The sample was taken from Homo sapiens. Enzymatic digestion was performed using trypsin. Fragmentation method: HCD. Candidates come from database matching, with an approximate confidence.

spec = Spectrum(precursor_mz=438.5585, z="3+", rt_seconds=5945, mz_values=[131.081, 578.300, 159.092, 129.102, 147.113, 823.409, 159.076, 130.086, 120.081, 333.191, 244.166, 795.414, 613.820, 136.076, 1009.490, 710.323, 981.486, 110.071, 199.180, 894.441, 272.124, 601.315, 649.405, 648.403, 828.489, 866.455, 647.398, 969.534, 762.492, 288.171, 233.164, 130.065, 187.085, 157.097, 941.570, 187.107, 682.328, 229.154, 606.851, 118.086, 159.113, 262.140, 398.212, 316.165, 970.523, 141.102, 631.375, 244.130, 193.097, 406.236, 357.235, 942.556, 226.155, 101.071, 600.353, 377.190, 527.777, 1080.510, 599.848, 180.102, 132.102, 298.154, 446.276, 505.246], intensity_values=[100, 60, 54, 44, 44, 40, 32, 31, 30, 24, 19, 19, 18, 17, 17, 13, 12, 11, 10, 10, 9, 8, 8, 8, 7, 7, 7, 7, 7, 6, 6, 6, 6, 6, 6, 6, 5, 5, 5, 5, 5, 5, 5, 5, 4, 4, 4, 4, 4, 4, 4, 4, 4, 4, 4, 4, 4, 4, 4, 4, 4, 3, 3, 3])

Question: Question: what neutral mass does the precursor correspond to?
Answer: Applying (m/z − 1.00728) × 3 yields 1312.654 Da.

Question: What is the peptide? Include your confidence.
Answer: SAGYREGFLWK (very high, 99%)

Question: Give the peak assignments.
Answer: immonium F (120.08), y1-H2O (129.10), y1-NH3 (130.09), a2 (131.08), immonium Y (136.08), y1 (147.11), b2 (159.08), immonium W (159.09), y2-NH3 (316.17), y2 (333.19), internal GYR (377.19), y3 (446.28), y9²⁺ (578.30), y10²⁺ (613.82), b9 (981.49)